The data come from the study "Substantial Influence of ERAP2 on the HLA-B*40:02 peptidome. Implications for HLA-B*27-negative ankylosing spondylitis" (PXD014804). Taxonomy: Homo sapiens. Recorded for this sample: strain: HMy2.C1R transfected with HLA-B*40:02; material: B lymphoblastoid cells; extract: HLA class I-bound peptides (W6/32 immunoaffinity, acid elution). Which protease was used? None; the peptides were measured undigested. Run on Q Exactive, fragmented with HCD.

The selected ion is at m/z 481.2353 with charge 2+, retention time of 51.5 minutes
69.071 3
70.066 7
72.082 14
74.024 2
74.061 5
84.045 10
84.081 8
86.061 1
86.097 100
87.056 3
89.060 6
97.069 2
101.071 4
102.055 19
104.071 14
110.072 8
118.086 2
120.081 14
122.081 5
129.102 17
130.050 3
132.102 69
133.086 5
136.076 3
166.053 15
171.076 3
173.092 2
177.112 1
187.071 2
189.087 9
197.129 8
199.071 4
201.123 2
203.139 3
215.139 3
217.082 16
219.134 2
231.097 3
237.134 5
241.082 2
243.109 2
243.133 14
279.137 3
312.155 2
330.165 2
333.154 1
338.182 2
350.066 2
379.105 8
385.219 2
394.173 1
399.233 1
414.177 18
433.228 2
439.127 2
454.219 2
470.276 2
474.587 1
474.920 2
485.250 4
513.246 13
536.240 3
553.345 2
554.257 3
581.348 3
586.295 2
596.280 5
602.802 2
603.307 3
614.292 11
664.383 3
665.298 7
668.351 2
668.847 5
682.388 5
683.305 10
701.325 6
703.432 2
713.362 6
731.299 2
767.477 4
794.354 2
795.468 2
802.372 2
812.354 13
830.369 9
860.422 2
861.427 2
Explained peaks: 132.102 is y1 +I | 414.177 is b3 +FEH | 513.246 is b4 +V | 614.292 is b5 +T | 701.325 is b6 +S | 830.369 is b7 +E | 243.133 is y2-H2O | 330.165 is y3-H2O | 596.280 is b5-H2O | 812.354 is b7-H2O | 485.250 is a4 | 586.295 is a5 | 802.372 is a7 | 171.076 is int(TS-H2O) | 189.087 is int(TS) | 199.071 is int(SE-H2O) | 201.123 is int(VT) | 217.082 is int(SE) | 237.134 is int(HV) | 338.182 is int(HVT) | 72.082 is imm(V) | 74.061 is imm(T) | 84.045 is imm(E-H2O) | 86.097 is imm(L/I) | 102.055 is imm(E) | 110.072 is imm(H) | 120.081 is imm(F)
Match: FEHVTSEI
Certainty: 95%
PTMs: none; Elemental formula: C43H64N10O15; Precursor error: +0.8 ppm; Share of listed intensity explained: 63%; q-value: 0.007; From protein: 26S proteasome non-ATPase regulatory subunit 7 (PSMD7, P51665); Order not fixed by the main ion series: F1-H3